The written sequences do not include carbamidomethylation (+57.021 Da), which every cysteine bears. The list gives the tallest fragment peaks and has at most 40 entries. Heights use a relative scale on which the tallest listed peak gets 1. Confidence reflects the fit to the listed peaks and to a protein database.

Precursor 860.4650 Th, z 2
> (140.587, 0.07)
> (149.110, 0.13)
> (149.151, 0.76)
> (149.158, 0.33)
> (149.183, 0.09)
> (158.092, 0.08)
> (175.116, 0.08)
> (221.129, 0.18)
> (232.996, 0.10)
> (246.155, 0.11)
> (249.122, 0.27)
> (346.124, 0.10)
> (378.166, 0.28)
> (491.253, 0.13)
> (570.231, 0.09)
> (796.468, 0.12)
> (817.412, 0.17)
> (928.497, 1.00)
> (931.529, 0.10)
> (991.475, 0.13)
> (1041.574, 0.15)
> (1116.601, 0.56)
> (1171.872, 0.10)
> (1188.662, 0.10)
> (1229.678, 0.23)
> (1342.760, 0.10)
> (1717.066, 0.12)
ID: TFELISVIKEEAANR - probable
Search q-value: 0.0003 | From protein: Receptor-type tyrosine-protein phosphatase zeta (PTPRZ1, P23471) | Residues: 2201-2215 | Organism: Homo sapiens | Order not fixed by the main ion series: T1-F2, S6-I8, K9-N14
Matched peaks:
ion	m/z
y1	175.116
y7	817.412
y10	1116.601
y11	1229.678
y12	1342.760
b2	249.122
b3	378.166
b4	491.253
y1-NH3	158.092
a2	221.129

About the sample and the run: The sample derives from Homo sapiens. Experimental condition: material: retinal pigment epithelium, organelle-enriched fraction; clinical group: early AMD (Minnesota Grading System stage 2). The peptides come from proteins digested with trypsin. Instrument used: Orbitrap Fusion Lumos.